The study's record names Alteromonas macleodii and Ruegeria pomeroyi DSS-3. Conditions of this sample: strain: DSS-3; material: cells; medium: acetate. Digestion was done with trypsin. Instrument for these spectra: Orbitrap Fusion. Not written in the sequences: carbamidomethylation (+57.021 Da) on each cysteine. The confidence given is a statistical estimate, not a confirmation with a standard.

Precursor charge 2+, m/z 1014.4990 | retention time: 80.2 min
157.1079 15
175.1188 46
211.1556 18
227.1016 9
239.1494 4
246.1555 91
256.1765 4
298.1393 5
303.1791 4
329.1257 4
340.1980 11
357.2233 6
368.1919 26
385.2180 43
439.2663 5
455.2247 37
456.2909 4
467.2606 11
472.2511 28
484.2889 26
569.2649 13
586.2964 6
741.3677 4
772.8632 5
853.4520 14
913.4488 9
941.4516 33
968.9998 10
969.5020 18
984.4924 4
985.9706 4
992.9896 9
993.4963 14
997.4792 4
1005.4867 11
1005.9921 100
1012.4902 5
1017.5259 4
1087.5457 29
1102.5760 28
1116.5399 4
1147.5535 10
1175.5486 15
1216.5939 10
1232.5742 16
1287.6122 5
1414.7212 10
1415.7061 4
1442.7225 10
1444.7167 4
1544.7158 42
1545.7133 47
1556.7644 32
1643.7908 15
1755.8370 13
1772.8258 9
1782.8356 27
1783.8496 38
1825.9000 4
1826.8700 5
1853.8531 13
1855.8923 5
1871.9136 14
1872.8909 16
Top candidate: RVEVPCAEAYGPLNPEAR
Reliability: 99%
Mods: only the fixed ones | Chemical formula: C87H138N26O28S | Backbone bonds with an ion: 14 of 17 | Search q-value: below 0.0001
Peaks accounted for: y1 (175.1188); y2 (246.1555); y4 (472.2511); y5 (586.2964); y8 (853.4520); y10 (1087.5457); y11 (1216.5939); y12 (1287.6122); y14 (1544.7158); y14²⁺ (772.8632); y15 (1643.7908); y16 (1772.8258); y17 (1871.9136); b2 (256.1765); b3 (385.2180); b4 (484.2889); b6 (741.3677); b8 (941.4516); b9 (1012.4902); b10 (1175.5486); b11 (1232.5742); b13 (1442.7225); b14 (1556.7644); b16 (1782.8356); b17 (1853.8531); y1-H2O (157.1079); y4-NH3 (455.2247); y5-NH3 (569.2649); b2-NH3 (239.1494); b3-NH3 (368.1919); b4-NH3 (467.2606); a3 (357.2233); a4 (456.2909); a9 (984.4924); a10 (1147.5535); a13 (1414.7212); a17 (1825.9000); p-H2O²⁺ (1005.4867); p-NH3²⁺ (1005.9921); internal PE (227.1016); internal PEA (298.1393); internal PCA (329.1257); y14 isotope (1545.7133); b16 isotope (1783.8496)